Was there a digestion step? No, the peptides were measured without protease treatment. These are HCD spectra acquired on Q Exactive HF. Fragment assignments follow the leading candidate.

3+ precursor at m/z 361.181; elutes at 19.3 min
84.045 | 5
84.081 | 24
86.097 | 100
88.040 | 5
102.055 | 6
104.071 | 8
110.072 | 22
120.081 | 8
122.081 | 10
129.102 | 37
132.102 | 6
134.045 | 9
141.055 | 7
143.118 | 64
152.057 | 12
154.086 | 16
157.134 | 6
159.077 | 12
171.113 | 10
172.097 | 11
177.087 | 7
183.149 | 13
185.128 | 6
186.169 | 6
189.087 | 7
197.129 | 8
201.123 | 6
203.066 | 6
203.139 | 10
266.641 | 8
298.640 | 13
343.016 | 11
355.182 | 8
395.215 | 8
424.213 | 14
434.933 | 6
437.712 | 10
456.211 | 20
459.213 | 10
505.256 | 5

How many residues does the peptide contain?
9 residues.

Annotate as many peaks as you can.
459.213 -> y3 +HRM[Oxidation], 298.640 -> y4++ +H, 355.182 -> y5++ +I, 456.211 -> y7++ +SD, 171.113 -> b2 +GL, 102.055 -> y1-CH4SO, 395.215 -> y3-CH4SO, 266.641 -> y4-CH4SO++, 424.213 -> y7-CH4SO++, 143.118 -> a2, 201.123 -> internal LS, 203.066 -> internal SD, 86.097 -> Imm-L/I, 88.040 -> Imm-D, 110.072 -> Imm-H

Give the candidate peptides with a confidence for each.
GLSDIHHRM[Oxidation] (0.99)

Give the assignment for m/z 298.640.
m/z 298.640 is assigned as y4++, that is, the last 4 residues (HHRM), charge 2+.

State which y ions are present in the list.
y3, y4, y5 and y7.

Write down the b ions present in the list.
b2.

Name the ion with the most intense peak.
m/z 86.097 is assigned as Imm-L/I, that is, the immonium ion of leucine or isoleucine.